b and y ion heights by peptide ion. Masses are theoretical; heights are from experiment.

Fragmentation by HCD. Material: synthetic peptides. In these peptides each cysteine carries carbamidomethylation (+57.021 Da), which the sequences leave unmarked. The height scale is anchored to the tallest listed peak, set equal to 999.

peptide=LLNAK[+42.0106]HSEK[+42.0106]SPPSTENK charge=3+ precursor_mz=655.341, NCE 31
147.113	90	y1
227.175	310	b2
261.156	170	y2
338.169	40	y6++
341.218	30	b3
386.695	529	y7++
491.246	70	y4
553.304	40	b9++
578.278	30	y5
596.820	30	b10++
645.346	30	b11++
675.331	509	y6
691.831	160	y12++
719.420	40	b6
772.384	959	y7
776.884	170	y13++
812.402	160	y14++
859.416	330	y8
869.424	999	y15++
925.966	220	y16++
935.495	120	b8
1029.521	110	y9
1105.600	50	b9
1158.564	30	y10
1192.632	120	b10
1245.596	150	y11
1382.655	80	y12

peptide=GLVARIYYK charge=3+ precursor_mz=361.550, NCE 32
147.113	999	y1
171.113	430	b2
249.163	50	b5++
270.181	30	b3
310.176	519	y2
371.716	20	y5++
407.235	529	y6++
456.769	779	y7++
473.239	100	y3
497.319	20	b5
586.324	70	y4
742.425	90	y5
813.462	300	y6

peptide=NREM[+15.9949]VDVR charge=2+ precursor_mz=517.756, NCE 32
175.119	70	y1
271.151	10	b2
274.187	999	y2
761.325	410	b6
764.361	10	y6
860.393	10	b7

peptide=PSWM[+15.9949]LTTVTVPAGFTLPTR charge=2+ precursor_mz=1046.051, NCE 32
175.119	40	y1
185.092	60	b2
371.171	160	b3
373.219	150	y3
486.303	30	y4
518.207	320	b4
587.351	50	y5
631.291	180	b5
732.339	80	b6
791.441	50	y7
833.386	30	b7
862.478	30	y8
932.455	20	b8
959.531	999	y9
1058.599	230	y10
1159.647	679	y11
1258.715	290	y12
1359.763	370	y13
1460.811	370	y14
1573.895	170	y15
1720.930	30	y16

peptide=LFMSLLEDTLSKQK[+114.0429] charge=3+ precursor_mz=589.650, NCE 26
261.160	609	b2
359.216	40	y5++
389.214	60	y2
392.200	40	b3
409.740	30	y6++
467.254	20	y7++
479.232	40	b4
517.309	260	y3
531.775	30	y8++
588.317	160	y9++
592.316	60	b5
604.341	460	y4
644.859	60	y10++
688.375	300	y11++
705.400	50	b6
717.425	140	y5
753.895	999	y12++
818.473	110	y6
827.429	270	y13++
834.443	30	b7
933.500	150	y7
949.470	50	b8
1050.518	40	b9
1062.543	120	y8
1175.627	40	y9

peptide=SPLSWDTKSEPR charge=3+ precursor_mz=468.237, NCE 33
175.119	90	y1
185.092	300	b2
272.172	999	y2
298.176	140	b3
308.674	80	y5++
359.198	400	y6++
385.208	50	b4
401.214	70	y3
416.712	110	y7++
488.246	889	y4
501.748	20	b9++
509.751	270	y8++
553.267	819	y9++
609.809	490	y10++
616.341	190	y5
658.336	60	y11++
686.314	30	b6
717.389	260	y6
832.416	340	y7
1018.495	80	y8
1105.527	70	y9

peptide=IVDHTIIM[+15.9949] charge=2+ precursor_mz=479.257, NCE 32
166.053	999	y1
213.160	40	b2
279.137	260	y2
328.187	10	b3
465.246	60	b4
493.269	10	y4
566.293	350	b5
630.328	20	y5
679.377	320	b6
745.355	80	y6
792.461	120	b7
844.423	70	y7

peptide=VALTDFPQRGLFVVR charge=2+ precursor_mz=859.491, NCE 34
171.113	100	b2
175.119	250	y1
284.197	50	b3
536.325	75	y9++
609.859	999	y10++
690.430	75	y6
774.438	25	y13++
1345.726	25	b12
1444.795	25	b13
1543.863	50	b14

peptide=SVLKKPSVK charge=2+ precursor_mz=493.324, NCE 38
147.113	310	y1
187.108	569	b2
246.181	160	y2
300.192	40	b3
333.213	100	y3
343.732	50	y6++
400.274	220	y7++
430.266	999	y4
449.808	50	y8++
556.382	50	b5
558.361	509	y5
653.434	170	b6
686.456	340	y6
799.540	390	y7
839.535	30	b8

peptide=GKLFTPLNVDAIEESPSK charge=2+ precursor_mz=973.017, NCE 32
147.113	50	y1
186.124	320	b2
234.145	50	y2
299.208	190	b3
331.198	330	y3
418.230	210	y4
446.276	160	b4
547.272	30	y5
676.315	200	y6
699.859	110	y13++
750.383	60	y14++
757.461	20	b7
789.399	110	y7
860.436	190	y8
970.572	20	b9
975.463	190	y9
1074.531	120	y10
1085.599	20	b10
1156.636	20	b11
1188.574	160	y11
1269.720	20	b12
1301.658	80	y12
1398.711	999	y13
1499.759	250	y14
1527.805	20	b14
1614.837	20	b15
1646.827	140	y15
1759.911	30	y16

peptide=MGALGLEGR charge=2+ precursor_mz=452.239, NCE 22
189.069	200	b2
232.140	60	y2
260.106	569	b3
322.690	40	y6++
358.208	40	y7++
361.183	110	y3
373.190	140	b4
386.719	20	y8++
430.212	40	b5
474.267	130	y4
531.289	999	y5
543.296	30	b6
644.373	360	y6
672.339	10	b7
715.410	170	y7
772.431	480	y8

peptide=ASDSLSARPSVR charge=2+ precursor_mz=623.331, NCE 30
159.076	30	b2
175.119	280	y1
274.103	20	b3
361.135	60	b4
386.725	20	y7++
458.272	140	y4
474.219	50	b5
486.783	999	y9++
544.296	80	y10++
587.812	30	y11++
788.390	100	b8
1071.543	140	b11

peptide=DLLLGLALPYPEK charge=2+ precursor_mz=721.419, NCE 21
147.113	30	y1
229.118	360	b2
276.155	10	y2
342.202	879	b3
373.208	380	y3
455.286	300	b4
512.308	230	b5
536.271	30	y4
550.821	50	y10++
607.363	160	y11++
625.392	270	b6
633.324	639	y5
696.429	380	b7
746.408	450	y6
809.513	290	b8
817.445	539	y7
906.566	20	b9
930.529	180	y8
987.551	999	y9
1069.629	80	b10
1100.635	400	y10
1213.719	50	y11

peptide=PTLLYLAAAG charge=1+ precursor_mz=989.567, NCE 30
199.108	310	b2
312.192	839	b3
425.276	999	b4
588.339	839	b5
701.423	370	b6
772.460	200	b7
843.497	300	b8